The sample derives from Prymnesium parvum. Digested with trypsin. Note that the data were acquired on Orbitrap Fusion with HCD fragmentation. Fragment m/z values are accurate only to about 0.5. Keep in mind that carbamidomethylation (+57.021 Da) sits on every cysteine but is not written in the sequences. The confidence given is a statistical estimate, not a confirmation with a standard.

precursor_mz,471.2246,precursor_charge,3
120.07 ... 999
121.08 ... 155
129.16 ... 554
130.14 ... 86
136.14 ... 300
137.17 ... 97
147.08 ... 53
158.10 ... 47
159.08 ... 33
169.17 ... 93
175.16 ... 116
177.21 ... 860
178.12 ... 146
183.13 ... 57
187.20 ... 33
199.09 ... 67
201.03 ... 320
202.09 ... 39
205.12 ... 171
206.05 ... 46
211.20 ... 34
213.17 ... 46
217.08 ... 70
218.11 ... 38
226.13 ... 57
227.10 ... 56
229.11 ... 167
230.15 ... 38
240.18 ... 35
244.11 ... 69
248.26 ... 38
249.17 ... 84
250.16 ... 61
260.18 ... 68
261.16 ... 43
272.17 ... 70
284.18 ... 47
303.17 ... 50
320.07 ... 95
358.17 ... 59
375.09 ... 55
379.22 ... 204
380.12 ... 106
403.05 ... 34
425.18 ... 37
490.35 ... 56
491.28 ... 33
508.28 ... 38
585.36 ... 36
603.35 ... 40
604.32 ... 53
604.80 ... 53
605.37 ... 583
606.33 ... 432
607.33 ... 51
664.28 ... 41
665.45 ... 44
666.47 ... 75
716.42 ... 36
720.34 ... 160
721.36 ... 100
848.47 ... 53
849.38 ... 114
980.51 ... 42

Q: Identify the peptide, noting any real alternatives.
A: GFDLMKDPEGFR
Estimated probability: 99%
Other contenders: none found

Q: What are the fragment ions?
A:
120.07,imm(F)
158.10,y1-NH3
175.16,y1
177.21,a2
187.20,b2-H2O
205.12,b2
320.07,b3
379.22,y3
508.28,y4
604.32,y10++
605.37,y5
720.34,y6
848.47,y7

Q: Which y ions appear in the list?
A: y1, y3, y4, y5, y6, y7 and y10.

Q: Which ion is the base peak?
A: Peak m/z 120.07 -> imm(F): the immonium ion of phenylalanine.

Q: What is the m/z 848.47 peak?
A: The peak at m/z 848.47 is the ion y7, which here means the last 7 residues (KDPEGFR), charge 1+.

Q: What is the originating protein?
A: TauD/TfdA-like domain-containing protein (AB1Y20_019247, A0AB34JVA2), residues 130 to 141.